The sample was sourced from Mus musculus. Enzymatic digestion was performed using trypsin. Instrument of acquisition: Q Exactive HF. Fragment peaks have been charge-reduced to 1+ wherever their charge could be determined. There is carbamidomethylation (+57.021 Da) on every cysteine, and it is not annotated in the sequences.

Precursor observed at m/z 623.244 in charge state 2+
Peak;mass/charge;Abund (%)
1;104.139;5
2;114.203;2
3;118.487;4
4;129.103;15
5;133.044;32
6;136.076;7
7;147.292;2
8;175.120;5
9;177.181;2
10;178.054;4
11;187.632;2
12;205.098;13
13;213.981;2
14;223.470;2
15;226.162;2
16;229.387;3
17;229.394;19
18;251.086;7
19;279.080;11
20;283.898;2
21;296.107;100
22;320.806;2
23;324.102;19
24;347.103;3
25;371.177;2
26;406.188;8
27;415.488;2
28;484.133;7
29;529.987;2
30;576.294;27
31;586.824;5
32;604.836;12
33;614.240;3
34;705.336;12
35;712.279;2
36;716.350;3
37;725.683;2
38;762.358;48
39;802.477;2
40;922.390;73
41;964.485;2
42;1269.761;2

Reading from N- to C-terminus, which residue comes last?
Arginine, written R.

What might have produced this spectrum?
CYCGEGLACR 99%

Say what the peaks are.
133.044 is a1 | 136.076 is imm. Y | 175.120 is y1 | 296.107 is a2 | 324.102 is b2 | 347.103 is CGE internal | 406.188 is y3 | 484.133 is b3 | 576.294 is y5 | 614.240 is precursor-H2O^2 | 705.336 is y6 | 762.358 is y7 | 922.390 is y8

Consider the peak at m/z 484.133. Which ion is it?
m/z 484.133: b3, the first 3 residues (CYC), charge 1+.

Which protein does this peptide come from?
Dickkopf-related protein 1 (Dkk1, O54908), residues 243 to 252.